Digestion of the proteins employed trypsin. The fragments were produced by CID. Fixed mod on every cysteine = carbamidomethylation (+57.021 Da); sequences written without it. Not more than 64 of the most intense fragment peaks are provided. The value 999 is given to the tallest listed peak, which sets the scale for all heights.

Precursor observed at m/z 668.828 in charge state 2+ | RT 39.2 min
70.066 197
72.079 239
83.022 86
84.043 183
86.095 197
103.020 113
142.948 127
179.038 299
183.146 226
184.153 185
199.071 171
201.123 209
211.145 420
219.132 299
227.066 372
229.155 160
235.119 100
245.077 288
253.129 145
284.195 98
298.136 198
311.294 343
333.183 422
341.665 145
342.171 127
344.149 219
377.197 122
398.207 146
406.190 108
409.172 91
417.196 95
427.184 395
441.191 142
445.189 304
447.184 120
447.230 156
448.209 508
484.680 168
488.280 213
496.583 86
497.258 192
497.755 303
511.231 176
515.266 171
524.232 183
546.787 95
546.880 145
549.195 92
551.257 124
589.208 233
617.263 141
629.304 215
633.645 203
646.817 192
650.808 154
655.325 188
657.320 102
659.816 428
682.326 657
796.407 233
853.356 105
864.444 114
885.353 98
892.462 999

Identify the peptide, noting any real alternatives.
EDVTPIPHDGTR, 99%

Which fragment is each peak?
ion	m/z
y8	892.462
y6	682.326
y4	448.209
precursor-H2O 2+	659.816
y3	333.183
internal PI	211.145
b4-H2O	427.184
b2-H2O	227.066
b4	445.189
b2	245.077
V immonium	72.079
internal PI-CO	183.146
b3	344.149
internal VT	201.123
P immonium	70.066
L/I immonium	86.095
y9 2+	497.258
b6	655.325
E-H2O immonium	84.043
b5-H2O	524.232
y7 2+	398.207
y6 2+	341.665
internal PH	235.119
a4	417.196
y10 2+	546.787

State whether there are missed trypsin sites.
It has none.

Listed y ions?
y3, y4, y6, y7, y8, y9 and y10.